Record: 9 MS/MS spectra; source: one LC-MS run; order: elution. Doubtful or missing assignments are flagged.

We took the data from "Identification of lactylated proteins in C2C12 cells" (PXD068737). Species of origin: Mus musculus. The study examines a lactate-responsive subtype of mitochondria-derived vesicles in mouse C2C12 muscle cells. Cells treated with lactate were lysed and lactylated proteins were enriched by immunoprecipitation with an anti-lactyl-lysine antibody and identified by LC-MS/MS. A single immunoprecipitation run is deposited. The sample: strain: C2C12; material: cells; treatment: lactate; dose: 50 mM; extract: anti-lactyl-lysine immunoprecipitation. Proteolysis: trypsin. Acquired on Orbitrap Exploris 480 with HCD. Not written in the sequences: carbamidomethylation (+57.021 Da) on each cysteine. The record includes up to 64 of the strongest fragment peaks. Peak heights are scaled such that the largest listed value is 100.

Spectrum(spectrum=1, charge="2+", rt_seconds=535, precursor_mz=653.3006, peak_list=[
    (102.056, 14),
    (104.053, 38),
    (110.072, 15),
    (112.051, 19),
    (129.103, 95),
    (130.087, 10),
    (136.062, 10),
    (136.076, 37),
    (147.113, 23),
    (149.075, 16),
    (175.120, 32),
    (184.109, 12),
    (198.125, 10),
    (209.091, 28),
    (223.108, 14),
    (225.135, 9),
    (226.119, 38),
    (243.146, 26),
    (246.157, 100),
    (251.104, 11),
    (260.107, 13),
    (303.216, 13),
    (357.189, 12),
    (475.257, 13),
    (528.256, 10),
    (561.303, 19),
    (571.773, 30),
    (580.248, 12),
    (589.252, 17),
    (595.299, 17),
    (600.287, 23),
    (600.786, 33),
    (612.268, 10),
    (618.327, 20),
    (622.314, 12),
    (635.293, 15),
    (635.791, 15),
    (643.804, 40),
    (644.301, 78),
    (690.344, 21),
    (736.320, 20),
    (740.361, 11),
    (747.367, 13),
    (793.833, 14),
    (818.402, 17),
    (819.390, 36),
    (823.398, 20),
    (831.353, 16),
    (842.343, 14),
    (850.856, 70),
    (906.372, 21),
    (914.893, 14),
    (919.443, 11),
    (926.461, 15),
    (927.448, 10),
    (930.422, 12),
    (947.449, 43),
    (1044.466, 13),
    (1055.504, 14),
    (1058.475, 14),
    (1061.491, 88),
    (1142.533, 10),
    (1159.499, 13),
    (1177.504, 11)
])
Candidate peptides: {"YSESVKDAQEK and a sodium ion in place of a proton (+21.982 Da), position not fixed by the fragments": 0.90}
Taxon: Mus musculus
Peaks accounted for:
ion	m/z
y1	147.113
y4	475.257
y5	612.268
y6	740.361
y8	926.461
y9	1055.504
y9^2+	528.256
y10	1142.533
y10^2+	571.773
b2	251.104
b7	831.353
b10	1159.499
b10^2+	580.248
y1-H2O	129.103
y1-NH3	130.087
a2	223.108
p-H2O^2+	644.301
imm E	102.056
imm Y	136.076

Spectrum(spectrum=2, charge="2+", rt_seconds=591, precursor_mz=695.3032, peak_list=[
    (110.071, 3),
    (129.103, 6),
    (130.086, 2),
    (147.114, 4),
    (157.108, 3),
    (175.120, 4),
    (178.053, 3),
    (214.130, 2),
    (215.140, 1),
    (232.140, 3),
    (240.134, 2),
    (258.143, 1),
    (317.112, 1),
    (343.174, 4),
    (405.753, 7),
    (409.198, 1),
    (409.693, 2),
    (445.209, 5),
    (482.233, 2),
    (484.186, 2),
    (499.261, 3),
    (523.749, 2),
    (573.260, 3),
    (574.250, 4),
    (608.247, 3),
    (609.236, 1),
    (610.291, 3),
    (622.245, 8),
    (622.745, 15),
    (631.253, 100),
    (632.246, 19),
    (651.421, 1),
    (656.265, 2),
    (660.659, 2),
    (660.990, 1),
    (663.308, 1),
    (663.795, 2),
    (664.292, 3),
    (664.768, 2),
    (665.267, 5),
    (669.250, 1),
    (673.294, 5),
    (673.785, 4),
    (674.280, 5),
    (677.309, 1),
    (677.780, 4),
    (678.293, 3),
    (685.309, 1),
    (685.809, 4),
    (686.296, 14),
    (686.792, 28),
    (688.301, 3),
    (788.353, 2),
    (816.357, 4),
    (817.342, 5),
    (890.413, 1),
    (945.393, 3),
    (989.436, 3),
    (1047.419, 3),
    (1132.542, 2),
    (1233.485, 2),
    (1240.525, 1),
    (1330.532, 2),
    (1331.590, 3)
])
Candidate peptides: {"RGETENEEFEK, carrying a sodium ion in place of a proton (+21.982 Da) at an undetermined site": 0.90}
Taxon: Mus musculus
Peaks accounted for:
ion	m/z
y1	147.114
y3	445.209
y4	574.250
y6	817.342
y8	1047.419
y10	1233.485
b2	214.130
b3	343.174
b5	573.260
b7	816.357
b8	945.393
b10^2+	622.245
y1-H2O	129.103
y1-NH3	130.086
y10-H2O^2+	608.247
a7	788.353
p-H2O^2+	686.296
p-NH3^2+	686.792

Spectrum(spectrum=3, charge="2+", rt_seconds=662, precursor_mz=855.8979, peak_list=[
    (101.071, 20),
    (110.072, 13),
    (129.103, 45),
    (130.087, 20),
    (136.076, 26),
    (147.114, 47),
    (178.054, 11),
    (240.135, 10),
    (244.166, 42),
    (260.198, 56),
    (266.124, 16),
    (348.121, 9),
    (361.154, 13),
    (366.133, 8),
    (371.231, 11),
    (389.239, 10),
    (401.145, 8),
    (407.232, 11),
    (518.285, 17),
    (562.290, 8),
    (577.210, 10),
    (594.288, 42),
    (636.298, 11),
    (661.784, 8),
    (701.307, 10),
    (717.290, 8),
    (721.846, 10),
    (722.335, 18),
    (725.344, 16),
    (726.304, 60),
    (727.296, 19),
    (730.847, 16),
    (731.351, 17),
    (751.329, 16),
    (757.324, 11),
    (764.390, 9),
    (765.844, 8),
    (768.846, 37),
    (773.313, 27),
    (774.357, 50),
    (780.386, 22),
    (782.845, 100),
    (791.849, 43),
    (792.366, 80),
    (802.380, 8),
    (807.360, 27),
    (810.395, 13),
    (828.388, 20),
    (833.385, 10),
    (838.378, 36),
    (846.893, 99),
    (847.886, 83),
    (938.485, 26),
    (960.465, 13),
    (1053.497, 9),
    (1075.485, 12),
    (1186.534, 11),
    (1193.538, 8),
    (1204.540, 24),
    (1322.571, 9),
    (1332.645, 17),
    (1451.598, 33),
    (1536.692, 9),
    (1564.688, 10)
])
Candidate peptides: {"YSQKEDKYEEEIK plus a sodium ion in place of a proton (+21.982 Da), site not determined": 0.90}
Peaks accounted for:
ion	m/z
y1	147.114
y2	260.198
y3	389.239
y4	518.285
y6	810.395
y7	938.485
y8	1075.485
y9	1204.540
y10	1332.645
y11^2+	730.847
y12^2+	774.357
b5	636.298
b6	773.313
b10	1322.571
b10^2+	661.784
b11	1451.598
b11^2+	726.304
b12	1564.688
b12^2+	782.845
y1-H2O	129.103
y1-NH3	130.087
y3-H2O	371.231
y9-H2O	1186.534
y11-H2O^2+	721.846
y11-NH3^2+	722.335
y12-NH3^2+	765.844
b3-H2O	361.154
b11-H2O^2+	717.290
a12	1536.692
p-H2O^2+	846.893
imm Q	101.071
imm Y	136.076
y11^2+ isotope	731.351

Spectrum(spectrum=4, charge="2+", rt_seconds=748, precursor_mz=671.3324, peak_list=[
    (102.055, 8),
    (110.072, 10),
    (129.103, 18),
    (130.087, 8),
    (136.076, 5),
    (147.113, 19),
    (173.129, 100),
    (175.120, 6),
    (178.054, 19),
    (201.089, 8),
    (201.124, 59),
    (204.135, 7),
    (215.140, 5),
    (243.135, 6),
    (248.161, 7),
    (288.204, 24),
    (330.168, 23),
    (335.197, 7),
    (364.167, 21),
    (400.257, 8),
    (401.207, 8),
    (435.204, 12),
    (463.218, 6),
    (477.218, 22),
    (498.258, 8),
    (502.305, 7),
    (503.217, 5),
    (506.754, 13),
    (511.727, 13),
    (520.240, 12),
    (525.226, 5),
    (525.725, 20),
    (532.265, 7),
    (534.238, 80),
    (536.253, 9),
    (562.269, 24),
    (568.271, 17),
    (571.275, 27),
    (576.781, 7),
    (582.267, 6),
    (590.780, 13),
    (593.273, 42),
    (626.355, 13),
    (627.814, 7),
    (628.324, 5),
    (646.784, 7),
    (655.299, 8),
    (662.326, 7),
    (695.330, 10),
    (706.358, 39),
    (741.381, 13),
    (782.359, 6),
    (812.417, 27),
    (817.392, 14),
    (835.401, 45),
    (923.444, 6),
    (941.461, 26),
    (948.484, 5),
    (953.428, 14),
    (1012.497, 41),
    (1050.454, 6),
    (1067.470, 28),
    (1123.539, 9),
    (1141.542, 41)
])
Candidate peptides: {"SLEAQ[Deamidated]ADKYSTK": 0.99}
Taxon: Mus musculus
Peaks accounted for:
ion	m/z
y1	147.113
y2	248.161
y3	335.197
y4	498.258
y5	626.355
y6	741.381
y7	812.417
y8	941.461
y9	1012.497
y9^2+	506.754
y10	1141.542
y10^2+	571.275
y11^2+	627.814
b2	201.124
b3	330.168
b4	401.207
y1-H2O	129.103
y1-NH3	130.087
y8-H2O	923.444
y10-H2O	1123.539
y10-H2O^2+	562.269
a2	173.129
p-H2O^2+	662.326
int. EA	201.089
int. LE-CO	215.140
int. LE	243.135
imm E	102.055
imm Y	136.076

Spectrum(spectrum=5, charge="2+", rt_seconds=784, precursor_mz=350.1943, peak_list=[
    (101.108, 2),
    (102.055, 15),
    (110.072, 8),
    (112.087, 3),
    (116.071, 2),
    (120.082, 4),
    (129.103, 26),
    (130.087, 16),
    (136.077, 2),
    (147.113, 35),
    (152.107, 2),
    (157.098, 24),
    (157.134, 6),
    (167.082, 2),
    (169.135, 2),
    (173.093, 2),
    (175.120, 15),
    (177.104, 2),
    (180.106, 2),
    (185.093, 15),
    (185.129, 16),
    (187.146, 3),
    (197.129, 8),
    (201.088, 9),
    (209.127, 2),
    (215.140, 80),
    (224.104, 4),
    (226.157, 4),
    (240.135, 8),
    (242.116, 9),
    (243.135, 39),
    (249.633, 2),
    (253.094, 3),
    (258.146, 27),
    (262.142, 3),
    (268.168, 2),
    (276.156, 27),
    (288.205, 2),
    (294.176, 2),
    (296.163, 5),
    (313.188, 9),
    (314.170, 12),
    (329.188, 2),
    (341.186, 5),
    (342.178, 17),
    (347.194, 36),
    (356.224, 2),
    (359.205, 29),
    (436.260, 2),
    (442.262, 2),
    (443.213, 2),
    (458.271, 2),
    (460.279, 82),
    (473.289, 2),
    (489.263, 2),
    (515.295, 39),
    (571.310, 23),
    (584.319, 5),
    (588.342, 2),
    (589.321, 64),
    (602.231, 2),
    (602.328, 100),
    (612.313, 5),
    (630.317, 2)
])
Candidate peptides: {"SPGVRSP": 0.70, "PSGVRSP": 0.05}
These differ by one swap of neighbours.
Peaks accounted for (first sequence):
ion	m/z
y1	116.071
y3	359.205
y4	458.271
y5	515.295
b2	185.093
b3	242.116
b4	341.186
b6	584.319
y3-NH3	342.178
b2-H2O	167.082
b3-H2O	224.104
a2	157.098
a4	313.188
imm R-NH3	112.087

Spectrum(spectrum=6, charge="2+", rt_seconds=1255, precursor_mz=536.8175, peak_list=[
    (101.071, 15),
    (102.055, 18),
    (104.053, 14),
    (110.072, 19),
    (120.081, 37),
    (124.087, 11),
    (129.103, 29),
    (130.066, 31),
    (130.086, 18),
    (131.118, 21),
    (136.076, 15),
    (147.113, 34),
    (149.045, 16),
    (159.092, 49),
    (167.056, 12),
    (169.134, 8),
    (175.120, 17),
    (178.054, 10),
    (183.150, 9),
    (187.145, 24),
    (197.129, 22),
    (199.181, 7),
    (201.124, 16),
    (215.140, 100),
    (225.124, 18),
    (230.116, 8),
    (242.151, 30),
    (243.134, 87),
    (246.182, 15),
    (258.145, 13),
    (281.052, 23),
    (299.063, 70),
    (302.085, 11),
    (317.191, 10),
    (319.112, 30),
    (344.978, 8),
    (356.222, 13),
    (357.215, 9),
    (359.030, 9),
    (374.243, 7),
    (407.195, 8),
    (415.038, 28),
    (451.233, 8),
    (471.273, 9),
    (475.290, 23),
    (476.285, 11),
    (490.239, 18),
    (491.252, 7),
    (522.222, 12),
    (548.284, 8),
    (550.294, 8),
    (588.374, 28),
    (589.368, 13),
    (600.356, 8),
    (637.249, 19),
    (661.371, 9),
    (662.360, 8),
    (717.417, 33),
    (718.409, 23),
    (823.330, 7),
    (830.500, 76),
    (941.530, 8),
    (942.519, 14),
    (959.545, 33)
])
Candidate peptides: {"IQ[Deamidated]LELTQVK": 0.99}
Taxon: Mus musculus
Peaks accounted for:
ion	m/z
y1	147.113
y2	246.182
y3	374.243
y4	475.290
y5	588.374
y6	717.417
y7	830.500
y8	959.545
b2	243.134
b3	356.222
y1-H2O	129.103
y1-NH3	130.086
y3-NH3	357.215
y8-H2O	941.530
y8-NH3	942.519
y8-H2O^2+	471.273
b2-H2O	225.124
a2	215.140
imm Q	101.071
imm E	102.055

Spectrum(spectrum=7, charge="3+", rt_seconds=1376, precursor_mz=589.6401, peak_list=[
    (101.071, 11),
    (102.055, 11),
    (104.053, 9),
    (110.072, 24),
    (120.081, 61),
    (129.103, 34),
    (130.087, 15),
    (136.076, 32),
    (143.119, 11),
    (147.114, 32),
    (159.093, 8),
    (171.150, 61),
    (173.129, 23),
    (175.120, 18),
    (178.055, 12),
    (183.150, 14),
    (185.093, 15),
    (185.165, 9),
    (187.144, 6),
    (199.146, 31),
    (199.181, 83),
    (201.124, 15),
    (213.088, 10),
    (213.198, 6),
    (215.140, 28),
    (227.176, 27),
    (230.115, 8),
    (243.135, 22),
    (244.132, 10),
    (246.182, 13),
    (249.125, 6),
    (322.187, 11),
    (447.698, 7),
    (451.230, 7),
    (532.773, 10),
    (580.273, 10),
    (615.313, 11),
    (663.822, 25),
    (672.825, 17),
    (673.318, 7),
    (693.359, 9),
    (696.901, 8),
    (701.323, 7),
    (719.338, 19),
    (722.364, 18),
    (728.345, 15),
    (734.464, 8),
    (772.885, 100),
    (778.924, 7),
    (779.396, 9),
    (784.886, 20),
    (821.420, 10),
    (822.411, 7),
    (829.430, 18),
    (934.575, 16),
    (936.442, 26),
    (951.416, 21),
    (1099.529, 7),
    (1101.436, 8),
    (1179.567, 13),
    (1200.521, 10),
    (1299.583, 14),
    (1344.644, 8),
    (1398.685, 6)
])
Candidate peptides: {"VVIEFN[Deamidated]KDQLEEFR": 0.99}
Taxon: Mus musculus
Peaks accounted for:
ion	m/z
y1	175.120
y2	322.187
y3	451.230
y4	580.273
y5	693.359
y6	821.420
y7	936.442
y8^2+	532.773
y9	1179.567
y10^2+	663.822
y11^2+	728.345
y12^2+	784.886
b2	199.146
y11-H2O^2+	719.338
a2	171.150
imm Q	101.071
imm E	102.055
imm F	120.081

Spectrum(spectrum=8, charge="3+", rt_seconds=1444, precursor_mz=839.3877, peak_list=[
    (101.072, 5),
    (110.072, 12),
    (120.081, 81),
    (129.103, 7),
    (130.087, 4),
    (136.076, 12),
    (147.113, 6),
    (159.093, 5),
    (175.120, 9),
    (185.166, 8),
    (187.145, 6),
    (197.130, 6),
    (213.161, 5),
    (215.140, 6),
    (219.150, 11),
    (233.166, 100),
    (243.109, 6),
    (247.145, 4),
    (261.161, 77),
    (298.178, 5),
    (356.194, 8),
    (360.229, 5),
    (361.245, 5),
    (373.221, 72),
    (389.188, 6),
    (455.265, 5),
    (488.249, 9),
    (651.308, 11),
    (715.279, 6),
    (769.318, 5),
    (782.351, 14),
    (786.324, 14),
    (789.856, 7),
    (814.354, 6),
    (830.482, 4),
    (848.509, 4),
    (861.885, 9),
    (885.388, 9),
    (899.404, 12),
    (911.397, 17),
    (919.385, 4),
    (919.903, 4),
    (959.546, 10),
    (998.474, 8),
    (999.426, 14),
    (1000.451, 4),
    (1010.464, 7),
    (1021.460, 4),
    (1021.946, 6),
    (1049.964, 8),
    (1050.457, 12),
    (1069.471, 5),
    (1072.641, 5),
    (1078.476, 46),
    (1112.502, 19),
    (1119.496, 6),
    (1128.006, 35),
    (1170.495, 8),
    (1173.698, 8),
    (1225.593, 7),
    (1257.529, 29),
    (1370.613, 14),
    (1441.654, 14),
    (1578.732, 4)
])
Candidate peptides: {"LFVGGGFDGSHAISCVEMYDPTR selected as M+1": 0.99}
Taxon: Mus musculus
Peaks accounted for:
ion	m/z
y1	175.120
y3	373.221
y4	488.249
y5	651.308
y6	782.351
y7	911.397
y8	1010.464
y9	1170.495
y10	1257.529
y11	1370.613
y12	1441.654
y13	1578.732
y13^2+	789.856
y15^2+	861.885
y19^2+	1049.964
y20^2+	1078.476
y21^2+	1128.006
b2	261.161
b3	360.229
y3-NH3	356.194
y20-H2O^2+	1069.471
y21-NH3^2+	1119.496
a2	233.166
int. FV-CO	219.150
int. FV	247.145
imm H	110.072
imm F	120.081
imm Y	136.076
y19^2+ isotope	1050.457

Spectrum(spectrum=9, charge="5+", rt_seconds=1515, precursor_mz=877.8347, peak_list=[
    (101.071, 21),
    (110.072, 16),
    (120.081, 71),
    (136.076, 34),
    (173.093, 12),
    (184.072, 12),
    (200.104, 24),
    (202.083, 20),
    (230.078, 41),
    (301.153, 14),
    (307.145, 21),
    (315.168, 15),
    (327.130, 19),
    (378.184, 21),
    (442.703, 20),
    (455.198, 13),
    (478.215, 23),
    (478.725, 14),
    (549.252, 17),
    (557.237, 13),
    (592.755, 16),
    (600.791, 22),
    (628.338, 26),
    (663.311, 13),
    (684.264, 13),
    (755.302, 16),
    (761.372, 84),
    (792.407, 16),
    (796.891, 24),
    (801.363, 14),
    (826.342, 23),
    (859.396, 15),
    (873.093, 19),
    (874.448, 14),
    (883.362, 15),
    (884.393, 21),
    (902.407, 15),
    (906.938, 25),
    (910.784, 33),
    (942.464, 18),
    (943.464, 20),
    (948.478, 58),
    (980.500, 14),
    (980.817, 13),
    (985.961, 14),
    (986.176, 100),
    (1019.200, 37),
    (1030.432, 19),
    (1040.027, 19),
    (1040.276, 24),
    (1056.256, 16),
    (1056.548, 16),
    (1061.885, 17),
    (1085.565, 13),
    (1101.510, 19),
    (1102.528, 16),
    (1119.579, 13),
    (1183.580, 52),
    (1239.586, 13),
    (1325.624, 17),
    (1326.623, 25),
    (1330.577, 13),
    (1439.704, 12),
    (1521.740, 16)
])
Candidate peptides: {"NDPPMEAAGFTAQVIILNHPGQISAGYAPVLDCHTAHIACK": 0.90}
Peaks accounted for:
ion	m/z
y2	307.145
y3	378.184
y9^2+	549.252
y11	1325.624
y11^2+	663.311
y13	1521.740
y13^2+	761.372
y14^2+	796.891
y16^2+	906.938
y17^2+	942.464
y18^2+	985.961
y22^2+	1183.580
y24^3+	873.093
y25^3+	910.784
y26^3+	948.478
y27^3+	986.176
y28^3+	1019.200
y29^3+	1061.885
y30^3+	1085.565
b2	230.078
b3	327.130
b6	684.264
b7	755.302
b8	826.342
b9	883.362
b10	1030.432
b13	1330.577
a2	202.083
int. TA	173.093
int. AQ	200.104
int. TAQ	301.153
int. PPME	455.198
int. PMEAAG	557.237
imm Q	101.071
imm H	110.072
imm F	120.081
imm Y	136.076
y11 isotope	1326.623